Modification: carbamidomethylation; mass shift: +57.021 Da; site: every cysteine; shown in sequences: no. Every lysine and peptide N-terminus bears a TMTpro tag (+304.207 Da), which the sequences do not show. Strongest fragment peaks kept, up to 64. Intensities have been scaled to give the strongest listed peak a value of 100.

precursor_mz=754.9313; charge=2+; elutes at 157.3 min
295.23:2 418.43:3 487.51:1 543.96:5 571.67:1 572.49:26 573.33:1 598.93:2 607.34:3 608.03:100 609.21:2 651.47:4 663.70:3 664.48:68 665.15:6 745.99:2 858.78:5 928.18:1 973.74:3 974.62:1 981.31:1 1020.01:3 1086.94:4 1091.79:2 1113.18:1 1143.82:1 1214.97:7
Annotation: b1 at 418.43, a2 at 487.51, b8^2+ at 572.49, y6 at 651.47, precursor-H2O^2+ at 745.99, b5 at 858.78, b6 at 973.74, b6 13C at 974.62, b7 at 1086.94, y10 at 1091.79, b8 at 1143.82, b9 at 1214.97
Call: LPETIDLGALY
Confidence: good, 90%
Molecular formula: C64[13C]7H114N12[15N]2O21
Theoretical neutral mass: 1507.8459 Da
Mass error: +1.5 ppm
Backbone bonds with an ion: 6 of 10
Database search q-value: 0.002
Taxon: Homo sapiens

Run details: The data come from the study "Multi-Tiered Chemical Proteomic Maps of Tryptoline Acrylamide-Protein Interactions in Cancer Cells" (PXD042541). Sample organism: Homo sapiens. Sample details: strain: Ramos; material: cells. The proteins were cleaved with trypsin. These are CID spectra. Fragment masses are of low resolution, good to about 0.5 m/z.